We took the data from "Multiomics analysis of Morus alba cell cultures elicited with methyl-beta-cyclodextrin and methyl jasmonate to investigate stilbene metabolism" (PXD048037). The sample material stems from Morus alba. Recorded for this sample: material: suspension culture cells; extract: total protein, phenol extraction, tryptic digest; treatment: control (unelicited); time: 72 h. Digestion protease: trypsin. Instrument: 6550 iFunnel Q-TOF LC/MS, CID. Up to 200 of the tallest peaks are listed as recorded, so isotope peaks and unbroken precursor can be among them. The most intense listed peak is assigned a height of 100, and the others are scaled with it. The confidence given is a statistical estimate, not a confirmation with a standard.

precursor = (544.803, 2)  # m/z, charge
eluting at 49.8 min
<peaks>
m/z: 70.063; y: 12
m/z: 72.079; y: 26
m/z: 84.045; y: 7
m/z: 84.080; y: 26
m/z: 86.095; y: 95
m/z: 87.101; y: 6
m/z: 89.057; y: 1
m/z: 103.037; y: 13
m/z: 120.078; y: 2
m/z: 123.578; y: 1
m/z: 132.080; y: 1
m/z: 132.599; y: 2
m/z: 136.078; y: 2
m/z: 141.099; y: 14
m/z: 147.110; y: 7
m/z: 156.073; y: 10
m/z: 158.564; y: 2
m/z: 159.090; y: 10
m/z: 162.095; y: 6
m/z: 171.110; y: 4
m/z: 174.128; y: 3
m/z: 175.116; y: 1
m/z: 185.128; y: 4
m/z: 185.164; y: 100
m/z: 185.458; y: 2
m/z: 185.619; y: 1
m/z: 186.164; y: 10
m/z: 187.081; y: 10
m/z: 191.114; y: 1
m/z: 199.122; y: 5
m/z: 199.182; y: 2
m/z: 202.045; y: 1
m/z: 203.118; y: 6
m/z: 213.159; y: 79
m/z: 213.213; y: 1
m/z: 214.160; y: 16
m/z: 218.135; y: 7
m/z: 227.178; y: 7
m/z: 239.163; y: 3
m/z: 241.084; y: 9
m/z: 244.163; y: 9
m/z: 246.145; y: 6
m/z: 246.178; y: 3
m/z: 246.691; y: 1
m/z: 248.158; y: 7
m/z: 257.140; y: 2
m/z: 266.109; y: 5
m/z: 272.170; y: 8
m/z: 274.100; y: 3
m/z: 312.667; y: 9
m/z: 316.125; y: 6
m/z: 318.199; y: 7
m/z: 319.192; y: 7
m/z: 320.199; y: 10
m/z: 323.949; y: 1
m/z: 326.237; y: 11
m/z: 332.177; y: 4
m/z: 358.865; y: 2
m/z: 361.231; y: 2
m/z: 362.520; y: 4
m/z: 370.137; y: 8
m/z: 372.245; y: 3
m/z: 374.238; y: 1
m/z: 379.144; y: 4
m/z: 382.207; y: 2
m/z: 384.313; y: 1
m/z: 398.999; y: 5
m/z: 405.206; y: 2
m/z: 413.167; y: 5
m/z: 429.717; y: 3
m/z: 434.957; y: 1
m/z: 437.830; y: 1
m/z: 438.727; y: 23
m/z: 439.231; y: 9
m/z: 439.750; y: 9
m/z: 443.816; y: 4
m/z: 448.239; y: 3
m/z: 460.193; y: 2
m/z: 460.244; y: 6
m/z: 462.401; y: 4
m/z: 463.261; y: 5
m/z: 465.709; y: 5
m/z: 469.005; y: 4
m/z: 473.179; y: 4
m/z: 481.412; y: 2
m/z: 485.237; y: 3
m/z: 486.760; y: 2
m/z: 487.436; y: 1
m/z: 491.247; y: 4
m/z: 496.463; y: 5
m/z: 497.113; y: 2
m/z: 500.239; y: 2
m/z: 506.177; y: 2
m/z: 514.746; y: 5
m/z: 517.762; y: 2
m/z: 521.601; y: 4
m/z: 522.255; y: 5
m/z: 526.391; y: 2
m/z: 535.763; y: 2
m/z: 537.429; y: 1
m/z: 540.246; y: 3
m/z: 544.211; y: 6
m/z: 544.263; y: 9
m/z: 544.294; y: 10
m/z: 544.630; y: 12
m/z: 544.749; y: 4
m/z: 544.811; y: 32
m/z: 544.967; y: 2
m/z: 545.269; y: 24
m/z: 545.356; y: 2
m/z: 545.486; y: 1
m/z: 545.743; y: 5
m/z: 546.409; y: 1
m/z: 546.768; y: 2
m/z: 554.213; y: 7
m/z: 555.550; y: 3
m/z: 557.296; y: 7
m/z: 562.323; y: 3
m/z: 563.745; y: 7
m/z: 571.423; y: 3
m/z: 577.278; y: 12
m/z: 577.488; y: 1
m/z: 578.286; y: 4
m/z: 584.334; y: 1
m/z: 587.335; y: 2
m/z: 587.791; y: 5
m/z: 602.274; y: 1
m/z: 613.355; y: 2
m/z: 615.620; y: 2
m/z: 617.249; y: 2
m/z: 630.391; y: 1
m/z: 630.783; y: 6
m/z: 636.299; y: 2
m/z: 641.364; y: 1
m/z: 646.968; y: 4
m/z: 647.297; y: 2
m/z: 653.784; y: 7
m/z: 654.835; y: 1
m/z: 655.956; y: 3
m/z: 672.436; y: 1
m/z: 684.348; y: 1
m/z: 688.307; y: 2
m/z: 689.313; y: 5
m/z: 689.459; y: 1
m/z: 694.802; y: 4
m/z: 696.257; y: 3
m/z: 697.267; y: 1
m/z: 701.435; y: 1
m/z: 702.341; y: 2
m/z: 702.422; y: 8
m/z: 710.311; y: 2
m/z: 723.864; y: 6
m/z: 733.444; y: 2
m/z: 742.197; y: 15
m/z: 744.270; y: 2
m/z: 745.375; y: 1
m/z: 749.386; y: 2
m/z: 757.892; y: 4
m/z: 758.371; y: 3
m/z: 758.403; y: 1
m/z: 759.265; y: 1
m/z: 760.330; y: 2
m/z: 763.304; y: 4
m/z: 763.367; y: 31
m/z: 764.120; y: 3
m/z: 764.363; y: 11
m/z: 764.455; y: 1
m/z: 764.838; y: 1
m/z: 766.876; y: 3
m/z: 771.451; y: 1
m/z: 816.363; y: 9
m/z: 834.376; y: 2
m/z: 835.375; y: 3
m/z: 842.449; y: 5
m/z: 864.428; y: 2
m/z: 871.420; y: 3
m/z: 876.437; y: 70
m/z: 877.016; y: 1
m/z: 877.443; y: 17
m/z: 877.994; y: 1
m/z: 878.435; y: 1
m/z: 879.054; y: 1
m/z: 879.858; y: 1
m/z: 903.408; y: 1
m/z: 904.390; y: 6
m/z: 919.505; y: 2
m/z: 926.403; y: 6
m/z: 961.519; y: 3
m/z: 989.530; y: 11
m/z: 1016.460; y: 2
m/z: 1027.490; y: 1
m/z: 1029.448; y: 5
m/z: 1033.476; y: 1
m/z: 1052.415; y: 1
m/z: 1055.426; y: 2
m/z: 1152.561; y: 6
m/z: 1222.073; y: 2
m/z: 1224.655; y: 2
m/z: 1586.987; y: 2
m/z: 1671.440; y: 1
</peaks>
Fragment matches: 147.110 = y1 +K, 248.158 = y2 +T, 319.192 = y3 +A, 448.239 = y4 +E, 577.278 = y5 +E, 763.367 = y6 +W, 876.437 = y7 +I, 438.727 = y7 2+, 989.530 = y8 +I, 213.159 = b2 +VI, 326.237 = b3 +I, 641.364 = b5 +WE, 429.717 = y7-H2O 2+, 486.760 = y8-NH3 2+, 185.164 = a2, 316.125 = internal WE, 72.079 = immonium V, 84.045 = immonium E-H2O, 84.080 = immonium K-NH3, 86.095 = immonium L/I, 159.090 = immonium W, 439.231 = y7 2+ 13C, 578.286 = y5 13C, 877.443 = y7 13C
Call: VIIWEEATK
Assignment confidence: 0.99
Molecular formula: C51H81N11O15 | Theoretical neutral mass: 1087.5914 Da | Cleavages seen: 8 of 8 | Measured neutral mass: 1087.591 Da | Order not fixed by the main ion series: none